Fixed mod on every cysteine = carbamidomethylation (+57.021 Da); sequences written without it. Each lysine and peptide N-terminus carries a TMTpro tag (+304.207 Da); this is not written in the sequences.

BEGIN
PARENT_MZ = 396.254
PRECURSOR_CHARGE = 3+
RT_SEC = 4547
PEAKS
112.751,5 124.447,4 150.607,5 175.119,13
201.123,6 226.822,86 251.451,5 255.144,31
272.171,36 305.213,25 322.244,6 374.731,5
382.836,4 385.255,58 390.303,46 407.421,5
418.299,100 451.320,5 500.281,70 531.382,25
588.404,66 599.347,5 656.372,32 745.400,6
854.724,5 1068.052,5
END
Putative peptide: ILGVDLPR
Match confidence: favoured
Lower-ranked matches: LLGVDLPR (outside chance)
These differ only by I and L, which have the same mass.
Precursor neutral mass: 1185.740 Da
Marked peaks for the leading candidate: 175.12 [y1] | 272.17 [y2] | 385.26 [y3] | 500.28 [y4] | 599.35 [y5] | 656.37 [y6] | 418.30 [b1] | 531.38 [b2] | 588.40 [b3] | 255.14 [y2-17] | 390.30 [a1] | 305.21 [intact tag]

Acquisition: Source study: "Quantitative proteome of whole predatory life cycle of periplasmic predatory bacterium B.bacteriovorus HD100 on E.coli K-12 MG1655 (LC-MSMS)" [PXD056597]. Derived from Bdellovibrio bacteriovorus HD100. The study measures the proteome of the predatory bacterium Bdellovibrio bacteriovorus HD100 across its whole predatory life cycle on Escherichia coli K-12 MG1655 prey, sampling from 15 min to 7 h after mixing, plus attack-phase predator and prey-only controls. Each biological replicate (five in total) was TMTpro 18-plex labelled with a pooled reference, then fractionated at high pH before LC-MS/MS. Recorded for this sample: strain: HD100 and K-12 MG1655; material: cell pellet; genotype: wild type; medium: Ca/HEPES buffer. The proteins were cleaved with trypsin. Run on Orbitrap Fusion Lumos.